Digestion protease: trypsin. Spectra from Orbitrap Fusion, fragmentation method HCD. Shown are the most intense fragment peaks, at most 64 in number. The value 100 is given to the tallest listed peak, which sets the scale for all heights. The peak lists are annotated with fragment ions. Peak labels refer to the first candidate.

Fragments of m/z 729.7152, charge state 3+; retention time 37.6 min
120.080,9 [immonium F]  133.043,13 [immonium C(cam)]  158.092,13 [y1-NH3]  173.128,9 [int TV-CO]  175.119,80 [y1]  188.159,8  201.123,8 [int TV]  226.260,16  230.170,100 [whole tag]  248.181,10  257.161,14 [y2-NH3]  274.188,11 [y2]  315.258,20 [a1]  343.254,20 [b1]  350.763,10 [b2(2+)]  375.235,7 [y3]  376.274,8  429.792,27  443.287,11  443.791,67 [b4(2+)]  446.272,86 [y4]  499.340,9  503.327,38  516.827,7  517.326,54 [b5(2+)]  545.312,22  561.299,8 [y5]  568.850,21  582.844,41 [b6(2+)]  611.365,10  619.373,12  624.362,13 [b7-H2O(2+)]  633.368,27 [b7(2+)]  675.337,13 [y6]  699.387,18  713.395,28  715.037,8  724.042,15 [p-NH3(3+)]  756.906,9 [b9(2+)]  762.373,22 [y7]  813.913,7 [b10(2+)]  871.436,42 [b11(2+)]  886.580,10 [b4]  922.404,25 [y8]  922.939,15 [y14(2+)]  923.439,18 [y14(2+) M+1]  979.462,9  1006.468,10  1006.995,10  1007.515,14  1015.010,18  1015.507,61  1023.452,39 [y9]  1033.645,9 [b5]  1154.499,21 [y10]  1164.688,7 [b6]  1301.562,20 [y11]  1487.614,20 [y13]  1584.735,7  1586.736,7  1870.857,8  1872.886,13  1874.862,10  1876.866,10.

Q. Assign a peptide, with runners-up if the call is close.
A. (tmt)-IK(tmt)GEFMTC(cam)SNDATVR
Chance of being right: 0.99

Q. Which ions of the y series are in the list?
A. y1, y2, y3, y4, y5, y6, y7, y8, y9, y10, y11, y13 and y14.

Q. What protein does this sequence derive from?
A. WD repeat-containing protein 70 (WDR70, Q9NW82), residues 295 to 309.

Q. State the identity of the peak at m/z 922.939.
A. That's y14(2+) at m/z 922.939, in other words the last 14 residues (KGEFMTCSNDATVR), charge 2+.